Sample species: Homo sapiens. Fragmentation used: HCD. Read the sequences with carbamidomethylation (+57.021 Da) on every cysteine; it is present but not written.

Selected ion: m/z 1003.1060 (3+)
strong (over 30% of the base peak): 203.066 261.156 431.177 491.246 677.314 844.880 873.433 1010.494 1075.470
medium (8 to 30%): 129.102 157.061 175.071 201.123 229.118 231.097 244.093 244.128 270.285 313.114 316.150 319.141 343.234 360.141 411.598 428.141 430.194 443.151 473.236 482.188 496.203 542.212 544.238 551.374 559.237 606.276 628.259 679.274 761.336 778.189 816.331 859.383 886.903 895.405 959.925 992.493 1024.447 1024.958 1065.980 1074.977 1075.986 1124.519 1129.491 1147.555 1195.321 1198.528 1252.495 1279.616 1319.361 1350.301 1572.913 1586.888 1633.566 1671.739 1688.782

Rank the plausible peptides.
  SDLDQSNVTEETPEGEEHHPVADTENK - 0.99

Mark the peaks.
873.433 = y8; 844.880 = y15^2; 1010.494 = y9; 203.066 = b2; 261.156 = y2; 491.246 = y4; 431.177 = b4; 677.314 = y6; 606.276 = y5; 859.383 = b8; 231.097 = int(TE); 360.141 = int(TEE); 1074.977 = y19^2; 895.405 = y16^2; 244.093 = int(DQ); 628.259 = b6-H2O; 316.150 = b3; 679.274 = int(PEGEEH); 229.118 = int(DL); 992.493 = y9-H2O; 886.903 = y16-NH3^2; 559.237 = b5; 1124.519 = y20^2; 201.123 = int(VT); 1671.739 = y15-NH3; 959.925 = y17^2; 129.102 = y1-H2O; 473.236 = y4-H2O; 175.071 = a2; 244.128 = y2-NH3; 542.212 = b5-NH3; 1065.980 = y19-H2O^2; 1147.555 = y10; 1024.447 = y18^2

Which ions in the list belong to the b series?
b2, b3, b4, b5 and b8.

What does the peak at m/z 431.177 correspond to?
The peak at m/z 431.177 is b4: the first 4 residues (SDLD), charge 1+.